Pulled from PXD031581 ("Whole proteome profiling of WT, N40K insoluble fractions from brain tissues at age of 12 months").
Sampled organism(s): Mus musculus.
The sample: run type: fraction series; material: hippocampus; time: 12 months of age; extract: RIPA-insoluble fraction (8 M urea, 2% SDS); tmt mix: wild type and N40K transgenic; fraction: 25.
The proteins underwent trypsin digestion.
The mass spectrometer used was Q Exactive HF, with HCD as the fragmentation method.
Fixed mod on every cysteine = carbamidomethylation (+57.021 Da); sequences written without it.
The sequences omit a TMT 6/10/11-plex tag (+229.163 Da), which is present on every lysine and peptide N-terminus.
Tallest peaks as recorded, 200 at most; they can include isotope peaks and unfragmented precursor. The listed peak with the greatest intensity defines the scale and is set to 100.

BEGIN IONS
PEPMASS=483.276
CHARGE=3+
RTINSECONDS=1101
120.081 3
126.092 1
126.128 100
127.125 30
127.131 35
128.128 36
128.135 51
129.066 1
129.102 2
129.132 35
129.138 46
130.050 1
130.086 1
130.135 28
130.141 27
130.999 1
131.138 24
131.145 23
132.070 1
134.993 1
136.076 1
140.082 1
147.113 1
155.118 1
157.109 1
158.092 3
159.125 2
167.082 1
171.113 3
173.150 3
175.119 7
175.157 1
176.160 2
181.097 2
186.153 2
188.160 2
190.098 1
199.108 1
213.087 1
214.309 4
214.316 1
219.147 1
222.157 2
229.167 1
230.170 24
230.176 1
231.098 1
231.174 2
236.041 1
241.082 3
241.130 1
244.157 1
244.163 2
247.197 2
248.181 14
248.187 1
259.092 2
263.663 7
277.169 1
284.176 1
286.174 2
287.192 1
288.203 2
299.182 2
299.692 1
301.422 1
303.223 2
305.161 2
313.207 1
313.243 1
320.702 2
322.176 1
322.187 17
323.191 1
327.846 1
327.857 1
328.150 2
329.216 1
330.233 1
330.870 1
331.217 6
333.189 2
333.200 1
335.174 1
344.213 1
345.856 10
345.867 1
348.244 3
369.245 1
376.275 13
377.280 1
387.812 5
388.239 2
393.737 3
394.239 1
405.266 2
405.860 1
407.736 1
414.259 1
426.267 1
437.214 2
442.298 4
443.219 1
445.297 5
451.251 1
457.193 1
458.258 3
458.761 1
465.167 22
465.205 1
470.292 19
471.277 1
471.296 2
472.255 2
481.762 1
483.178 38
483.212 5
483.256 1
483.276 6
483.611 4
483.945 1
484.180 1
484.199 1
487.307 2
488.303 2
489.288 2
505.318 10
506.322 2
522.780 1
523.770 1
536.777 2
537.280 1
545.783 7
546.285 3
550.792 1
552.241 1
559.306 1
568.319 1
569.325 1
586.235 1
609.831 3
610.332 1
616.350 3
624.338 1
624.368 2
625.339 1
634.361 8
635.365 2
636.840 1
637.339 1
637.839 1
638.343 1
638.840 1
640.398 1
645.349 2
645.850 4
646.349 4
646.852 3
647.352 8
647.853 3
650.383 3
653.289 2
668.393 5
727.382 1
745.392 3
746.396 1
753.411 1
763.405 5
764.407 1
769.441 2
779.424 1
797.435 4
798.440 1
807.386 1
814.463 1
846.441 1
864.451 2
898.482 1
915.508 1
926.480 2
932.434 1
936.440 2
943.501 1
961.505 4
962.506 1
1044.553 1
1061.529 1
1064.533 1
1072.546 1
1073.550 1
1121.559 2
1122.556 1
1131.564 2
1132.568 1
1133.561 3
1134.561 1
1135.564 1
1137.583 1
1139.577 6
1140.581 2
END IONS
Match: TRPTEEEK 0.99
Elemental formula: C56[13C]8H108N14[15N]2O21; Intensity explained: 64%; Bonds covered: 7 of 7; Protein's organism: Mus musculus; Neutral mass: 1446.806 Da
Peak annotations:
- reporter, 126.128
- reporter, 127.125
- reporter, 127.131
- reporter, 128.128
- reporter, 128.135
- reporter, 129.132
- reporter, 129.138
- reporter, 130.135
- reporter, 130.141
- reporter, 131.138
- reporter, 131.145
- cleaved tag, 230.170
- cleaved tag M+1, 231.174
- y2-H2O^2+, 244.157
- b2^2+, 244.163
- b3-NH3^2+, 284.176
- a1, 303.223
- int(PTE), 328.150
- b1, 331.217
- y1, 376.275
- y1 M+1, 377.280
- b5^2+, 407.736
- int(PTEE), 457.193
- b2-NH3, 470.292
- b2-NH3 M+1, 471.296
- b6^2+, 472.255
- precursor^3+, 483.276
- precursor^3+ M+1, 483.611
- precursor^3+ M+2, 483.945
- y2-H2O, 487.307
- y2, 505.318
- y2 M+1, 506.322
- b7^2+, 536.777
- b7^2+ M+1, 537.280
- y7-NH3^2+, 550.792
- y7^2+, 559.306
- int(PTEEE), 586.235
- y3-H2O, 616.350
- y3, 634.361
- y3 M+1, 635.365
- b4-NH3, 668.393
- y4-H2O, 745.392
- y4-H2O M+1, 746.396
- y4, 763.405
- y4 M+1, 764.407
- b5-NH3, 797.435
- b5-NH3 M+1, 798.440
- b5, 814.463
- y5-H2O, 846.441
- y5, 864.451
- a6, 915.508
- b6-NH3, 926.480
- b6, 943.501
- y6, 961.505
- y6 M+1, 962.506
- a7, 1044.553
- b7, 1072.546
- b7 M+1, 1073.550